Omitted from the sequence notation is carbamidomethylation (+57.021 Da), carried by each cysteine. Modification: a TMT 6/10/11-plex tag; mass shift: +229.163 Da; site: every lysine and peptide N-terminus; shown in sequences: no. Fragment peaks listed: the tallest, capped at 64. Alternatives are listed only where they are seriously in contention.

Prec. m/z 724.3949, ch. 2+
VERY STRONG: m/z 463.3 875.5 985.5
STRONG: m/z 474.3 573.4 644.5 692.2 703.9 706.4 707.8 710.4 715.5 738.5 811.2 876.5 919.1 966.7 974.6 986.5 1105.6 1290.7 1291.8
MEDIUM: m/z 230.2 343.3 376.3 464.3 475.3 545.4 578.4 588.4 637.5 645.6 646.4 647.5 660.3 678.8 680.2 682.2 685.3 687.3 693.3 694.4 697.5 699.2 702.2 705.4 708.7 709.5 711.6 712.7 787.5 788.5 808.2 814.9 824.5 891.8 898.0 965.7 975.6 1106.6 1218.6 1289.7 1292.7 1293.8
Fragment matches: y1 +K = 376.3 | y2 +S = 463.3 | y3 +D = 578.4 | y4 +C = 738.5 | y5 +H = 875.5 | y6 +V = 974.6 | y7 +M = 1105.6 | b1 +L = 343.3 | b2 +M = 474.3 | b3 +V = 573.4 | b4 +H = 710.4 | b6 +CD = 985.5 | a3 = 545.4 | precursor-H2O++ = 715.5 | y2 M+1 = 464.3 | b2 M+1 = 475.3 | y5 M+1 = 876.5 | y6 M+1 = 975.6 | b6 M+1 = 986.5 | y7 M+1 = 1106.6
Potential peptides:
- LMVHCDSK: confident
PTMs: only the fixed ones
Elemental formula: C56[13C]8H108N14[15N]2O17S2
Share of listed intensity explained: 49%
Organism: Homo sapiens
Measured neutral mass: 1446.775 Da
Residues whose order the peaks leave open: none

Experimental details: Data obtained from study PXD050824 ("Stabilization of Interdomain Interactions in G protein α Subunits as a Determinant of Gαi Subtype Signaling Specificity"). Organism: Homo sapiens. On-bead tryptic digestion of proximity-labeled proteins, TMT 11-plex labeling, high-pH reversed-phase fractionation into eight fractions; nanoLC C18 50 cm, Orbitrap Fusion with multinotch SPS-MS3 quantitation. Proteins were proteolysed with trypsin. Spectra from Orbitrap Fusion, fragmentation method CID. Fragment tolerance: 0.5 m/z.